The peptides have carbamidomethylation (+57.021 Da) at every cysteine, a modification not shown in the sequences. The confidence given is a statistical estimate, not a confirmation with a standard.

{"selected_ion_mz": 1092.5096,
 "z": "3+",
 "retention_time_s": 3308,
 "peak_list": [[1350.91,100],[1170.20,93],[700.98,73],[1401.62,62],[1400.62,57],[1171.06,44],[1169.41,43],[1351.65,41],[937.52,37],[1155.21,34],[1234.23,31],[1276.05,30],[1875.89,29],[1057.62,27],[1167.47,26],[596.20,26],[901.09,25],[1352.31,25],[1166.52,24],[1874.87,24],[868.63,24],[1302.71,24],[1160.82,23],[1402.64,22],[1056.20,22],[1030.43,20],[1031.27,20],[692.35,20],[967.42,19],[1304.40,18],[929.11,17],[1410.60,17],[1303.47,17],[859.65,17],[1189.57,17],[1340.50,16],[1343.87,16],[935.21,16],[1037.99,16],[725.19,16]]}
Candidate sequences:
- WSAETPHKPQFTFTSEPHAQLEENFCR picked at isotope +1	55%
- WSAETPHKPQ[Deamidated]FTFTSEPHAQLEENFCR	20%
Observed mass: 3274.507 Da (M+1 peak)
Annotated peaks under the best match: 596.20 y4; 700.98 y11^2; 725.19 y5; 859.65 y14^2; 868.63 y21^3; 901.09 y22^3; 929.11 b16-H2O^2; 937.52 b8; 967.42 y7; 1030.43 y26^3; 1166.52 y9; 1169.41 y19^2; 1276.05 b22^2; 1340.50 b23^2; 1350.91 y22^2; 1400.62 y11; 1401.62 y23^2; 1410.60 b12; 1874.87 b16; 1875.89 b16+i

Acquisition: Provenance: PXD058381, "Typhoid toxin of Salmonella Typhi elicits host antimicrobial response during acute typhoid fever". Organism(s): Homo sapiens. Plasma proteomics of human participants challenged with wild-type toxigenic or toxin-negative Salmonella Typhi, compared with uninfected baseline samples. The study asks which host proteins are released in response to typhoid toxin during bacteraemia. Experimental condition: material: blood plasma, immunodepleted of 14 abundant proteins. Protein cleavage by trypsin. Acquired on LTQ Orbitrap Elite with CID. Expect fragment mass errors of up to 0.5 m/z.